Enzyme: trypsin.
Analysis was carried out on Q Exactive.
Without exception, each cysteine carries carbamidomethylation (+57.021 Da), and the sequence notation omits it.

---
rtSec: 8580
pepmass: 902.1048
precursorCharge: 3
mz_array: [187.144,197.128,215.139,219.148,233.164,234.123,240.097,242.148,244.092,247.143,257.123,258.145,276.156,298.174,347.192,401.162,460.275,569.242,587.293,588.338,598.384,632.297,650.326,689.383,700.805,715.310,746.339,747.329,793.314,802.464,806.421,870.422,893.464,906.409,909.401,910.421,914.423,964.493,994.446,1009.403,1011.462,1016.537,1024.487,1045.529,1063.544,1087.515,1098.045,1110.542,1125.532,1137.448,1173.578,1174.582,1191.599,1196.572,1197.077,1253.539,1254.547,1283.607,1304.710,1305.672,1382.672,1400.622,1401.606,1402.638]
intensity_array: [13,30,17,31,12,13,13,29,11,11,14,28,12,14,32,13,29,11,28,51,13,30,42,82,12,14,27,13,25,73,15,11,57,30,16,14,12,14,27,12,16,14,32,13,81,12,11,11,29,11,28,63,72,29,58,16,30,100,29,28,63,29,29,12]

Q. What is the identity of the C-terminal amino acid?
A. That is lysine (K).

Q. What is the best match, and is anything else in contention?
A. VFQQENYTENFIQCTLTGALAEK (prob. 0.99)

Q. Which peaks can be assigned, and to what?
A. 187.144 -> int. TL-CO, 197.128 -> int. TL-H2O, 215.139 -> int. TL, 219.148 -> a2, 242.148 -> int. IQ, 244.092 -> int. EN, 247.143 -> b2, 257.123 -> int. QQ, 258.145 -> y2-H2O, 276.156 -> y2, 347.192 -> y3, 460.275 -> y4, 587.293 -> y11-H2O++, 588.338 -> y6, 632.297 -> b5, 689.383 -> y7, 746.339 -> b6, 802.464 -> y8, 909.401 -> b7, 1045.529 -> y10-H2O, 1063.544 -> y10, 1173.578 -> y11-H2O, 1174.582 -> y11-NH3, 1191.599 -> y11, 1253.539 -> b10, 1304.710 -> y12, 1400.622 -> b11

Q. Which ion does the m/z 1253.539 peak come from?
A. m/z: 1253.539 | Ion: b10 | Description: the first 10 residues (VFQQENYTEN), charge 1+

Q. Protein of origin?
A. phosphoglucomutase (alpha-D-glucose-1,6-bisphosphate-dependent) (MEDL_30692, A0A8S3S8I1), residues 35 to 57.

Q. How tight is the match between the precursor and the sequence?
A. Referenced to the computed m/z of 902.1023, the error is +2.8 ppm.

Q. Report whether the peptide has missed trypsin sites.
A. Missed cleavages: none.